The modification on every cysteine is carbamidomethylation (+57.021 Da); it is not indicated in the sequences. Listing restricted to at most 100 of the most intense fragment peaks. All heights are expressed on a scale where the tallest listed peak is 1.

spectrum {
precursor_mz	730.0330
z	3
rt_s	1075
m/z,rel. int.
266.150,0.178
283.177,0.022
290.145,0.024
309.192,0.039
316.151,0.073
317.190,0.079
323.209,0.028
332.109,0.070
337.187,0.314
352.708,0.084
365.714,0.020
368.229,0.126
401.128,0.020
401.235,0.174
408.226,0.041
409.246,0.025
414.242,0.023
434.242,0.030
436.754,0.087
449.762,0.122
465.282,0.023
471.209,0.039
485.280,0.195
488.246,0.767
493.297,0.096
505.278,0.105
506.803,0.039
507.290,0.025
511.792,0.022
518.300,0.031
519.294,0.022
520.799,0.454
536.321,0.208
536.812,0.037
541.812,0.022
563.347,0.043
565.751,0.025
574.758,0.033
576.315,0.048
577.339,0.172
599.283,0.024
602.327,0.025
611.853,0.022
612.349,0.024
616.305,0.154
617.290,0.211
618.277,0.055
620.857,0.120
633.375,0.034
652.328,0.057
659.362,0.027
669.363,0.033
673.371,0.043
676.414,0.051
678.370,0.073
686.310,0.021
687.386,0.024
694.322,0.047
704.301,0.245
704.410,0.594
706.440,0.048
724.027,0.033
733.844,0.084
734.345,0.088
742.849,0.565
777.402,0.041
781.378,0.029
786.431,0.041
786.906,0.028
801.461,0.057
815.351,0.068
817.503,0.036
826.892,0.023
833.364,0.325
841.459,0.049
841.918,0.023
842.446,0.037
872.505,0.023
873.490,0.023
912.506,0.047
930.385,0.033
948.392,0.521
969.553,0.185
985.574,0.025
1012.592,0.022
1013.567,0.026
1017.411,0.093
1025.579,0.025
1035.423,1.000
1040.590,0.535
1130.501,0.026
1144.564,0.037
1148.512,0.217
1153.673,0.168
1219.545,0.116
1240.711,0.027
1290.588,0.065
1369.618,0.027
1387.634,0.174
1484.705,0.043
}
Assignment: KAPAPAPAPPAALSDESEPTDR - 0.99
Precursor error: -1.6 ppm
Share of listed intensity explained: 83%
Protein's organism: Myxococcus xanthus
Observed mass: 2187.077 Da
Residues whose order the peaks leave open: K1-A4, E16-S17, P19-T20, D21-R22
Fragment ions:
* 266.150 = int PAP
* 290.145 = y2+
* 316.151 = int LSD
* 317.190 = b7++
* 332.109 = int SDE
* 337.187 = int APAP
* 352.708 = b8++
* 368.229 = b4+
* 401.235 = b9++
* 434.242 = int PAPAP
* 449.762 = b10++
* 465.282 = b5+
* 485.280 = b11++
* 488.246 = y4+
* 505.278 = int PAPAPA
* 511.792 = b12-H2O++
* 519.294 = b6-NH3+
* 520.799 = b12++
* 536.321 = b6+
* 565.751 = y10-H2O++
* 574.758 = y10++
* 577.339 = b13++
* 599.283 = y5-H2O+
* 611.853 = b14-H2O++
* 612.349 = b14-NH3++
* 617.290 = y5+
* 620.857 = b14++
* 633.375 = b7+
* 669.363 = b15-H2O++
* 676.414 = a8+
* 678.370 = b15++
* 686.310 = y6-H2O+
* 687.386 = b8-NH3+
* 694.322 = y13++
* 704.410 = b8+
* 724.027 = p-H2O+++
* 733.844 = y14-H2O++
* 734.345 = y14-H2O++ isotope
* 742.849 = y14++
* 777.402 = b17-H2O++
* 801.461 = b9+
* 815.351 = y7-H2O+
* 826.892 = y16++
* 833.364 = y7+
* 841.918 = b18-H2O++
* 930.385 = y8-H2O+
* 948.392 = y8+
* 969.553 = b11+
* 1012.592 = a12+
* 1017.411 = y9-H2O+
* 1035.423 = y9+
* 1040.590 = b12+
* 1130.501 = y10-H2O+
* 1148.512 = y10+
* 1153.673 = b13+
* 1219.545 = y11+
* 1240.711 = b14+
* 1290.588 = y12+
* 1369.618 = y13-H2O+
* 1387.634 = y13+

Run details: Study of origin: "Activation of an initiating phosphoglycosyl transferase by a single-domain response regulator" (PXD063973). The sample analysed here came from Myxococcus xanthus DK 1622. Conditions of this sample: strain: DK1622 background; material: cells. Cleavage enzyme: trypsin. Tandem mass spectra were obtained on Orbitrap Exploris 480 by means of HCD fragmentation.